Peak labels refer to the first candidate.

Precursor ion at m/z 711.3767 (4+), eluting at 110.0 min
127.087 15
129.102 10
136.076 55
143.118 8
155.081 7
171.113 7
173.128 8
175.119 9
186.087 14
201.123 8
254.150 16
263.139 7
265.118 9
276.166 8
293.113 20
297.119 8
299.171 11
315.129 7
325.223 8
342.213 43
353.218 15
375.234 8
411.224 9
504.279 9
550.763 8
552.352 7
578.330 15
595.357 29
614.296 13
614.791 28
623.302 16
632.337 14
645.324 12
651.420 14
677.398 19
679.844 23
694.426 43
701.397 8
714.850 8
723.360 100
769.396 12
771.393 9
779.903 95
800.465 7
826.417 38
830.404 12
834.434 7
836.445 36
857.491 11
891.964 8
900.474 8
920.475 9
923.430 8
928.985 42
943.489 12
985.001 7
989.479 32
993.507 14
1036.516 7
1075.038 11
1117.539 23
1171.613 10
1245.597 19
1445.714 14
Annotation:
* 175.119 = y1 +R
* 276.166 = y2 +T
* 375.234 = y3 +V
* 504.279 = y4 +E
* 632.337 = y5 +Q
* 769.396 = y6 +H
* 826.417 = y7 +G
* 989.479 = y8 +Y
* 1117.539 = y9 +Q
* 1245.597 = y10 +Q
* 623.302 = y10^2
* 679.844 = y11^2 +I
* 1445.714 = y12 +S
* 723.360 = y12^2
* 779.903 = y13^2 +I
* 836.445 = y14^2 +L
* 900.474 = y15^2 +Q
* 928.985 = y16^2 +G
* 993.507 = y17^2 +E
* 1075.038 = y18^2 +Y
* 834.434 = y22^3
* 171.113 = b2 +GL
* 342.213 = b3 +K[Carbamyl]
* 595.357 = b6 +PGV
* 694.426 = b7 +V
* 857.491 = b8 +Y
* 1171.613 = b11 +EGQ
* 550.763 = y9-NH3^2
* 614.296 = y10-H2O^2
* 614.791 = y10-NH3^2
* 714.850 = y12-NH3^2
* 771.393 = y13-NH3^2
* 891.964 = y15-NH3^2
* 920.475 = y16-NH3^2
* 985.001 = y17-NH3^2
* 578.330 = b6-NH3
* 677.398 = b7-NH3
* 143.118 = a2
* 127.087 = internal PG-CO
* 155.081 = internal PG
* 173.128 = internal IS-CO
* 186.087 = internal GQ
* 201.123 = internal IS
* 254.150 = internal PGV
* 263.139 = internal VY
* 265.118 = internal YE-CO
* 293.113 = internal YE
* 297.119 = internal EGQ-H2O
* 299.171 = internal GQL
* 315.129 = internal EGQ
* 353.218 = internal PGVV
* 645.324 = internal PGVVYE
* 136.076 = Y immonium
Putative peptide: GLK[Carbamyl]PGVVYEGQLISIQQYGHQEVTR
Estimated confidence: 0.85
Calculated mass: 2841.4773 Da
Precursor error: +0.1 ppm
Source protein: Fibronectin (FN1, P02751)
Position in protein: 670-694
Species: Homo sapiens
Order taken from the database: G1-L2, P4-V6

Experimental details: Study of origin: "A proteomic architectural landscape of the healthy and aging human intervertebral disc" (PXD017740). Source species: Homo sapiens. Experimental condition: material: intervertebral disc; extract: 4M guanidine hydrochloride extract, tryptic peptides; fraction: high pH reversed-phase fraction 2. Digestion: trypsin. Instrument = Orbitrap Fusion Lumos; fragmentation = HCD.